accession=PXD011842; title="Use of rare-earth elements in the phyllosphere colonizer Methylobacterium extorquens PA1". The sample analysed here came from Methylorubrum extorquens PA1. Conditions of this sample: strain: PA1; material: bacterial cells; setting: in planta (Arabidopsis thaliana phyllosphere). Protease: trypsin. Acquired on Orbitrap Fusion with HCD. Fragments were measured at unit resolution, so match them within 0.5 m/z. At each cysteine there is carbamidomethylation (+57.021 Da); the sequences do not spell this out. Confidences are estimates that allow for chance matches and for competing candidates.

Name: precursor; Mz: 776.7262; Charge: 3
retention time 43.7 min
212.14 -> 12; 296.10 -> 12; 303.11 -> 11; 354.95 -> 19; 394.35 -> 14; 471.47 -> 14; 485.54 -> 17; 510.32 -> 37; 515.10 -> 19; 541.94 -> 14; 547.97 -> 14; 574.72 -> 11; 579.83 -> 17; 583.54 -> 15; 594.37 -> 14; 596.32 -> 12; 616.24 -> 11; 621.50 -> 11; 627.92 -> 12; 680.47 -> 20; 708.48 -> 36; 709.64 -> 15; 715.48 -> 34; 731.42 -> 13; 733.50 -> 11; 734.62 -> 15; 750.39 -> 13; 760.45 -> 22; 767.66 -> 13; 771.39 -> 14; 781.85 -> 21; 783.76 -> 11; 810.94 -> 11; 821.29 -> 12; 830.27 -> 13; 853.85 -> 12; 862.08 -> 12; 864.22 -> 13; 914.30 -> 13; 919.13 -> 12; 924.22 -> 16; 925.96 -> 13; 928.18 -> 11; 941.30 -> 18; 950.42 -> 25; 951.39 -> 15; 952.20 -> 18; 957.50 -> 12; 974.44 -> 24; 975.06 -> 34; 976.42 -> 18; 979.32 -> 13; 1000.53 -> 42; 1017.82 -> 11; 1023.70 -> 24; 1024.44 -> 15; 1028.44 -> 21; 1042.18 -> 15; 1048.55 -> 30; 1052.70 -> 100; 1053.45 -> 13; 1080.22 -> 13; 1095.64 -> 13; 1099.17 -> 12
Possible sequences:
1. GKPAQDAVMAGSQEEAELKAAAR	probable, 90%
PTMs: none
Chemical formula: C96H162N30O35S
Cleavages seen: 5 of 22
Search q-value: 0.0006
Observed mass: 2327.157 Da
Explained peaks:
485.54	b10++
621.50	b13++
680.47	y13++
715.48	y21+++ or y14++
750.39	b15++ or b8-NH3+
924.22	y18++
1023.70	y20++
1042.18	b21++